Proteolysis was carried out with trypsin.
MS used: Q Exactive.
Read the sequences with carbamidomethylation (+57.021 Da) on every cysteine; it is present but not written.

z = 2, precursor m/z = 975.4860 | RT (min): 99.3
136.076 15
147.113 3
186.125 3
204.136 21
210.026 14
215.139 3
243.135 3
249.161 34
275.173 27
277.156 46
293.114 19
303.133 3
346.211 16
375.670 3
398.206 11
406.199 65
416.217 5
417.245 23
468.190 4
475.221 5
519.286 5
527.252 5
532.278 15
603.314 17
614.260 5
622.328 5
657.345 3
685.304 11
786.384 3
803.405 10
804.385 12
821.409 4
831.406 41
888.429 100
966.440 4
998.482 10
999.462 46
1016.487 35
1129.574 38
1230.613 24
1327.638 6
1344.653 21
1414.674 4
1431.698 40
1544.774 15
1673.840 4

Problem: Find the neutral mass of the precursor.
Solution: By the relation M = (m/z − 1.00728) × 2, M is 1948.957 Da.

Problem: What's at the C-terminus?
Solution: Lysine, K.

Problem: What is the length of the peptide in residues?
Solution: The peptide has 19 residues.

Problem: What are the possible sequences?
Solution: IYELSNTLQGPMADAAAGK (prob. 0.99)

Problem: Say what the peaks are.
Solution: 136.076 [immonium Y], 147.113 [y_1], 186.125 [y_2-H2O], 204.136 [y_2], 215.139 [int TL], 243.135 [int EL], 249.161 [a_2], 275.173 [y_3], 277.156 [b_2], 293.114 [int YE], 303.133 [int SNT], 346.211 [y_4], 406.199 [b_3], 416.217 [int LSNT], 417.245 [y_5], 519.286 [b_4], 532.278 [y_6], 603.314 [y_7], 803.405 [b_7-H2O], 804.385 [b_7-NH3], 821.409 [b_7], 831.406 [y_9], 888.429 [y_10], 998.482 [y_11-H2O], 999.462 [y_11-NH3], 1016.487 [y_11], 1129.574 [y_12], 1230.613 [y_13], 1327.638 [y_14-NH3], 1344.653 [y_14], 1414.674 [y_15-NH3], 1431.698 [y_15], 1544.774 [y_16], 1673.840 [y_17]

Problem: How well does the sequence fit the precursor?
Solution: The theoretical m/z is 975.4855, which gives an error of +0.5 ppm.

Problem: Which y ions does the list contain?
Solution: y1, y2, y3, y4, y5, y6, y7, y9, y10, y11, y12, y13, y14, y15, y16 and y17.

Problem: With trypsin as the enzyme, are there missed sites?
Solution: No missed cleavages.

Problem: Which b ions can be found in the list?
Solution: b2, b3, b4 and b7.